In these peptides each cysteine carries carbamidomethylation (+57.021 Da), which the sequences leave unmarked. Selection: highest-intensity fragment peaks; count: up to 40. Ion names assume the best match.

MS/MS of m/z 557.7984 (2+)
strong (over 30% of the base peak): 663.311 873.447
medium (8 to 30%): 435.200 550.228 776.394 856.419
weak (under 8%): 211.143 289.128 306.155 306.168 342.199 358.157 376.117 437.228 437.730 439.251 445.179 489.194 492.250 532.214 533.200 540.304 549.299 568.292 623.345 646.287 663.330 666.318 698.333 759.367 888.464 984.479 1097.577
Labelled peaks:
- y2 +MR, 306.155
- y3 +E, 435.200
- y4 +D, 550.228
- y5 +L, 663.311
- y6 +L, 776.394
- y7 +P, 873.447
- y7^2, 437.228
- y4-18, 532.214
- y4-17, 533.200
- y5-17, 646.287
- y6-17, 759.367
- y7-17, 856.419
- y8-17, 984.479
- y8-18^2, 492.250
- internal-PL, 211.143
- internal-LLD, 342.199
- internal-LDE, 358.157
- internal-DEM, 376.117
- internal-PLLD, 439.251
- internal-PLLDE, 568.292
ID: LQPLLDEMR, 99%
Precursor mass error: -2.7 ppm
Intensity explained: 93%
Cleavages seen: 6 of 8
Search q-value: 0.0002
Measured neutral mass: 1113.582 Da
Residues the ladder does not order: L1-Q2, M8-R9

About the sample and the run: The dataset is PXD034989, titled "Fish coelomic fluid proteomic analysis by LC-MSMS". Protease used: trypsin. The instrument was timsTOF Pro.